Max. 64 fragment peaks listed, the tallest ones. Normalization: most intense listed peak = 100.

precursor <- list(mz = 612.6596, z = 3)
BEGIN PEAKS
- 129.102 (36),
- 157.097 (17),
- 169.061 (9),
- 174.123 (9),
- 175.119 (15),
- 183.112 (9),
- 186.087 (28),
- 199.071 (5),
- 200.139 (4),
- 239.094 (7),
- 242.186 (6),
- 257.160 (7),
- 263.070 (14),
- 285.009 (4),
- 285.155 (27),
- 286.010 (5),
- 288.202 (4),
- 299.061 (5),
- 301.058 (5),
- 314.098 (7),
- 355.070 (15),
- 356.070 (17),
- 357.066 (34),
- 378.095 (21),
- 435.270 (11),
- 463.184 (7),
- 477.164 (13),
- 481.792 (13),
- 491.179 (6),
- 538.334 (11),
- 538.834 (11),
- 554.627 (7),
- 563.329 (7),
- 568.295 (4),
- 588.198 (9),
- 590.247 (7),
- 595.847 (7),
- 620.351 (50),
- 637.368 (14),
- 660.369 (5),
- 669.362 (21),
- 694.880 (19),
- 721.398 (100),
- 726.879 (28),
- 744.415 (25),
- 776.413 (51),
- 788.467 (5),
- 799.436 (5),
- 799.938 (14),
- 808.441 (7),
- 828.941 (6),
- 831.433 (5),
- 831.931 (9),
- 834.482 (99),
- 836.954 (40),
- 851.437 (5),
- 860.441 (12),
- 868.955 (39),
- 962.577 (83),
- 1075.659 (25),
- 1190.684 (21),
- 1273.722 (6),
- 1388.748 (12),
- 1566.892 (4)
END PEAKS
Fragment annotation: 175.119 [y1 +R]; 288.202 [y2 +I]; 435.270 [y3 +F]; 563.329 [y4 +Q]; 620.351 [y5 +G]; 721.398 [y6 +T]; 834.482 [y7 +L]; 962.577 [y8 +K]; 481.792 [y8(2+)]; 1075.659 [y9 +I]; 538.334 [y9(2+)]; 1190.684 [y10 +D]; 595.847 [y10(2+)]; 669.362 [y11(2+) +M[Oxidation]]; 726.879 [y12(2+) +D]; 776.413 [y13(2+) +V]; 868.955 [y15(2+) +GQ]; 157.097 [b2 +VG]; 285.155 [b3 +Q]; 831.433 [b15(2+)]; 1273.722 [y11-CH4SO]; 637.368 [y11-CH4SO(2+)]; 1388.748 [y12-CH4SO]; 694.880 [y12-CH4SO(2+)]; 744.415 [y13-CH4SO(2+)]; 831.931 [y14-NH3(2+)]; 836.954 [y15-CH4SO(2+)]; 860.441 [y15-NH3(2+)]; 129.102 [a2]; 257.160 [a3]; 186.087 [int. GQ]; 242.186 [int. IK]; 263.070 [int. DM[Oxidation]]; 378.095 [int. DM[Oxidation]D]; 477.164 [int. VDM[Oxidation]D]; 491.179 [int. DM[Oxidation]DI]; 538.834 [y9(2+) M+1]
Putative peptide: VGQVDM[Oxidation]DIKLTGQFIR (0.99)
Chemical formula: C80H134N22O25S
Calculated monoisotopic mass: 1834.9611 Da
Precursor error: -2.3 ppm
Matched intensity: 81%
Cleavages seen: 15 of 15
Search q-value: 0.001
Protein: Kinesin-like protein KIF1C (KIF1C, O43896)
Position in protein: 525-540
Organism: Homo sapiens
Measured neutral mass: 1834.957 Da
Residues the ladder does not order: none

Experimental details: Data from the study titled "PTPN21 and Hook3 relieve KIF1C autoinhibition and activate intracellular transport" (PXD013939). The sample under study is from Homo sapiens. Sample conditions: material: purified recombinant KIF1C-GFP; treatment: none (KIF1C alone); salt: 150 mM NaCl. Cleaved with trypsin. The instrument in this experiment was Orbitrap Fusion.